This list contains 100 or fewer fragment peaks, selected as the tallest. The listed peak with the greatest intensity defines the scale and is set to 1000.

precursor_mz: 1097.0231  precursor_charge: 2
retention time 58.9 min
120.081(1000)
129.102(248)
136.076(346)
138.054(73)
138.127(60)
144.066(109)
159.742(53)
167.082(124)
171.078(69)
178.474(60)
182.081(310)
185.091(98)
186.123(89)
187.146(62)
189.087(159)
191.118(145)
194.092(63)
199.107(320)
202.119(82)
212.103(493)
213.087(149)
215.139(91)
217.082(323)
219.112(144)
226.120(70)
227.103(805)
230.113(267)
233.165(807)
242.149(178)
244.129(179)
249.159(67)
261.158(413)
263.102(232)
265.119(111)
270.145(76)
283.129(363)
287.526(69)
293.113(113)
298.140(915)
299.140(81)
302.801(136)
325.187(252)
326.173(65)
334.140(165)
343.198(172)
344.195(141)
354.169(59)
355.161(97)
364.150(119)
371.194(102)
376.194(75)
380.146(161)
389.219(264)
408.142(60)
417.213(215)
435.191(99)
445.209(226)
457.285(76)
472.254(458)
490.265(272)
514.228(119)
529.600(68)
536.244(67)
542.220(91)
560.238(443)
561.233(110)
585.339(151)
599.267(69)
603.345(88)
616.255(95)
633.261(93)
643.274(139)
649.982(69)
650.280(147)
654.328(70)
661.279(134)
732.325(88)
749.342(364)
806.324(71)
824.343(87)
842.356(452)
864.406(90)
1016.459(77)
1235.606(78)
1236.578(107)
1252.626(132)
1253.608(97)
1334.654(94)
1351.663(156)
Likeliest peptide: FIQTLYEDKNVPEAFDTY (firm)
Formula: C102H145N21O33 | Mass error: +0.1 ppm | Share of listed intensity explained: 51% | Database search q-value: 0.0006 | Termini: one end was not made by the enzyme | Residues whose order the peaks leave open: F1-I2, Y6-N10, P12-E13, A14-D16
Assignments:
immonium F: 120.081
immonium Y: 136.076
y1: 182.081
a2: 233.165
b2: 261.158
y2-H2O: 265.119
y2: 283.129
internal PEA: 298.140
internal IQT-H2O: 325.187
internal VPE: 326.173
internal AFD: 334.140
internal IQT: 343.198
internal FDT: 364.150
y3-H2O: 380.146
b3: 389.219
internal YED: 408.142
internal PEAF: 445.209
b4-H2O: 472.254
b4: 490.265
internal PEAFD: 560.238
b5-H2O: 585.339
b5: 603.345
y5: 616.255
internal PEAFDT: 661.279
y7-H2O: 824.343
y7: 842.356
b10-NH3: 1235.606
b10: 1252.626
b11-NH3: 1334.654
b11: 1351.663

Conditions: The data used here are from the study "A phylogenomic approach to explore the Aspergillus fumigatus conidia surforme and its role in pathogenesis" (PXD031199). Sample conditions: material: conidial surface peptides (trypsin shaving); medium: potato dextrose agar. Peptides were produced with trypsin as the protease. Instrument: Q Exactive HF.